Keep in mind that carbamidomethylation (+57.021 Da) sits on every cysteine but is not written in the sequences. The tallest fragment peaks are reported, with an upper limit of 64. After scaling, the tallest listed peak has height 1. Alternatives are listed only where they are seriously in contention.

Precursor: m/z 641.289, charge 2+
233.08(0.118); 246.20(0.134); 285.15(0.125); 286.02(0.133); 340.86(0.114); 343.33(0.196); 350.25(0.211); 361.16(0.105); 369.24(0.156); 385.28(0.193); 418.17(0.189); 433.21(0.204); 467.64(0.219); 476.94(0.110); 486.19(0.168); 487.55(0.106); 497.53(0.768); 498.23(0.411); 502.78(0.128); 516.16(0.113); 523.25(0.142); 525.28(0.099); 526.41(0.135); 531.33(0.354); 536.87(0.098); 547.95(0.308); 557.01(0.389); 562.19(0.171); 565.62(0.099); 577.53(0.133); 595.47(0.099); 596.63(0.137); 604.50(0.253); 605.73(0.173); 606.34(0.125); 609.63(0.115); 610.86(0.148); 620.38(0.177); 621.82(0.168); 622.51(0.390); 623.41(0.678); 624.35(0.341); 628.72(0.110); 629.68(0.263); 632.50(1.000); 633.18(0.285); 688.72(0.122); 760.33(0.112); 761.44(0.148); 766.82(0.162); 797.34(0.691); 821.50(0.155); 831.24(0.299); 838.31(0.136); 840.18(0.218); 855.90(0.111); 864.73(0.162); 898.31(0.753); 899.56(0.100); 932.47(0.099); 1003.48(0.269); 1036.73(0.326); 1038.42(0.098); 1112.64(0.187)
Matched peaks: 246.20 (y2) | 361.16 (y3) | 418.17 (y4) | 531.33 (y5) | 760.33 (y7) | 831.24 (y8) | 932.47 (y9) | 1003.48 (y10) | 350.25 (b3) | 433.21 (b4-H2O) | 632.50 (precursor-H2O^2)
Rank 1: YDATANDIGDAR
P(correct): 0.99
Explained intensity: 21%
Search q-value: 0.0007
Measured neutral mass: 1280.563 Da
Residues whose order the peaks leave open: Y1-D2, N6-D7, A11-R12

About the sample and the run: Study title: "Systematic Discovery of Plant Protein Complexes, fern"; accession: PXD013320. Organism(s): Ceratopteris richardii. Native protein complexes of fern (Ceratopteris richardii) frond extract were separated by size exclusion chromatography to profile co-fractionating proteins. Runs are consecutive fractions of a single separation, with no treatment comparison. Sample conditions: run type: fraction series; material: frond extract; extract: native extract, size exclusion chromatography. Enzyme: trypsin. MS/MS acquired on Orbitrap Fusion. Fragment masses are of low resolution, good to about 0.5 m/z.